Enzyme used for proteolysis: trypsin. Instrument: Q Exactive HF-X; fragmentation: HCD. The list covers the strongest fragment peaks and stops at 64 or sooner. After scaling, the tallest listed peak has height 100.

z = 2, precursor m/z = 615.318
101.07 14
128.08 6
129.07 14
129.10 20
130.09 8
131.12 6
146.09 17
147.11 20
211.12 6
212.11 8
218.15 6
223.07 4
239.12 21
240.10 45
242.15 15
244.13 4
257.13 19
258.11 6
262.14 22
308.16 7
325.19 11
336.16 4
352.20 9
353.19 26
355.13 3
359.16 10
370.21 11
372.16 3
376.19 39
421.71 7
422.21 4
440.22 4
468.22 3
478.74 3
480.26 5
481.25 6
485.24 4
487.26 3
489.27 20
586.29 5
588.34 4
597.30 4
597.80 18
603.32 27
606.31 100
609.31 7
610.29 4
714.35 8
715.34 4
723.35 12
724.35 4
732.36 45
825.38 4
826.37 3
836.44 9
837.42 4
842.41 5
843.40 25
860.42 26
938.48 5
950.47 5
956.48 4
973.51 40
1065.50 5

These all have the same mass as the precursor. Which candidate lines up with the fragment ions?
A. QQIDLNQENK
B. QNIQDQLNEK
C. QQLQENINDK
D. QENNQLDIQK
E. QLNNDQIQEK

C
b and y ions with a match: 7 for A, 1 for B, 11 for C, 3 for D and 2 for E.

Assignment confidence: firm, 99%
Peak assignments:
m/z 147.11: y1
m/z 262.14: y2
m/z 376.19: y3
m/z 489.27: y4
m/z 603.32: y5
m/z 732.36: y6
m/z 860.42: y7
m/z 973.51: y8
m/z 487.26: y8^2
m/z 257.13: b2
m/z 370.21: b3
m/z 129.10: y1-H2O
m/z 130.09: y1-NH3
m/z 244.13: y2-H2O
m/z 359.16: y3-NH3
m/z 586.29: y5-NH3
m/z 714.35: y6-H2O
m/z 715.34: y6-NH3
m/z 842.41: y7-H2O
m/z 843.40: y7-NH3
m/z 421.71: y7-H2O^2
m/z 422.21: y7-NH3^2
m/z 956.48: y8-NH3
m/z 478.74: y8-NH3^2
m/z 239.12: b2-H2O
m/z 240.10: b2-NH3
m/z 352.20: b3-H2O
m/z 353.19: b3-NH3
m/z 480.26: b4-H2O
m/z 481.25: b4-NH3
m/z 609.31: b5-H2O
m/z 610.29: b5-NH3
m/z 723.35: b6-H2O
m/z 836.44: b7-H2O
m/z 837.42: b7-NH3
m/z 950.47: b8-H2O
m/z 1065.50: b9-H2O
m/z 101.07: a1
m/z 606.31: p-H2O^2
m/z 242.15: int(QL)
m/z 258.11: int(QE)
m/z 372.16: int(QEN)
m/z 485.24: int(LQEN)